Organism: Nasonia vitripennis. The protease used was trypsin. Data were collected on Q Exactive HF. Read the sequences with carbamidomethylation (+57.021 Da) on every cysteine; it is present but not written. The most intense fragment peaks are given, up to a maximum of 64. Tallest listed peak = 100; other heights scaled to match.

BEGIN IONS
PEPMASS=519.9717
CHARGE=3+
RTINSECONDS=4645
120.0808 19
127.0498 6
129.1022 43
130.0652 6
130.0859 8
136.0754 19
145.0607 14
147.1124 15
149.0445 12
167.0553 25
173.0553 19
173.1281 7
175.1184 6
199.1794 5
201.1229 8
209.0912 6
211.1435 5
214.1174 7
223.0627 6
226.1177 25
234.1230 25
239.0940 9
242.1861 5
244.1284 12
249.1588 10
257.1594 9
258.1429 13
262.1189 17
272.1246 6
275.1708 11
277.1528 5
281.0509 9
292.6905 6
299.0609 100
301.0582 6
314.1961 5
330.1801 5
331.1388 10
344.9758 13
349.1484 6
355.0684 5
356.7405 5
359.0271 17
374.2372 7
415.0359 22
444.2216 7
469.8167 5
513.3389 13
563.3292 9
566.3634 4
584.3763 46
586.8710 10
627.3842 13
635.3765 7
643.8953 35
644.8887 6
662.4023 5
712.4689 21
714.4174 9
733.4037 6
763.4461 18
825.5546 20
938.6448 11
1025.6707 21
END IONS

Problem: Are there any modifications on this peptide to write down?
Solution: No, nothing to report.

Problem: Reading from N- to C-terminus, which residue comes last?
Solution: The residue is lysine (K).

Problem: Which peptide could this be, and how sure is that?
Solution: DGVNFSLLKPLVQK - 99%

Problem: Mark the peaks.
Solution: 147.11 = y1 | 275.17 = y2 | 374.24 = y3 | 584.38 = y5 | 292.69 = y5++ | 712.47 = y6 | 356.74 = y6++ | 825.55 = y7 | 938.64 = y8 | 469.82 = y8++ | 1025.67 = y9 | 513.34 = y9++ | 586.87 = y10++ | 643.90 = y11++ | 173.06 = b2 | 272.12 = b3 | 129.10 = y1-H2O | 130.09 = y1-NH3 | 257.16 = y2-H2O | 258.14 = y2-NH3 | 635.38 = y11-NH3++ | 145.06 = a2 | 244.13 = a3 | 331.14 = internal NFS-H2O | 349.15 = internal NFS | 120.08 = imm F

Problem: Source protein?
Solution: Kinectin (A0A7M7LV56), residues 277 to 290 (shared; other genes: 12).

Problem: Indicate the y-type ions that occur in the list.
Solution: y1, y2, y3, y5, y6, y7, y8, y9, y10 and y11.